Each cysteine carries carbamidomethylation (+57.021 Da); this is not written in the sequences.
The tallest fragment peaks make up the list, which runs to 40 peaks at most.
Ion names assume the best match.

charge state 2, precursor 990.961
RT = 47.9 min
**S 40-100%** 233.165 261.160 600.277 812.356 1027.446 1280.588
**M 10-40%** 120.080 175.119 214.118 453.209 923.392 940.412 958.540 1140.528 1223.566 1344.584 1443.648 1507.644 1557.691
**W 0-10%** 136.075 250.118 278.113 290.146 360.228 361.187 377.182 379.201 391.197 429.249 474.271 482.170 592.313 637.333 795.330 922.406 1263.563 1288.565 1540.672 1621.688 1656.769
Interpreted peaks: 175.119 (y1); 290.146 (y2); 453.209 (y3); 600.277 (y4); 812.356 (y6); 940.412 (y7); 1027.446 (y8); 1140.528 (y9); 1344.584 (y11); 1507.644 (y12); 1621.688 (y13); 261.160 (b2); 360.228 (b3); 474.271 (b4); 637.333 (b5); 795.330 (y6-NH3); 922.406 (y7-H2O); 923.392 (y7-NH3); 1223.566 (y10-CH4SO); 1280.588 (y11-CH4SO); 1443.648 (y12-CH4SO); 1557.691 (y13-CH4SO); 1656.769 (y14-CH4SO); 233.165 (a2); 214.118 (int VN); 250.118 (int NY-CO); 278.113 (int NY); 361.187 (int FVN); 377.182 (int VNY); 482.170 (int NYGM[Oxidation]); 120.080 (imm. F); 136.075 (imm. Y)
Proposed peptide: LFVNYGM[Oxidation]LSQPDFYDR
Conf.: high
Explained intensity: 92%; Measured neutral mass: 1979.907 Da

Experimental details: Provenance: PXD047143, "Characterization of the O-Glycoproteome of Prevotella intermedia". Origin (species): Prevotella intermedia ATCC 25611 = DSM 20706. Sample conditions: strain: ATCC 25611. The enzyme used for digestion was trypsin. Instrument = Orbitrap Fusion Lumos.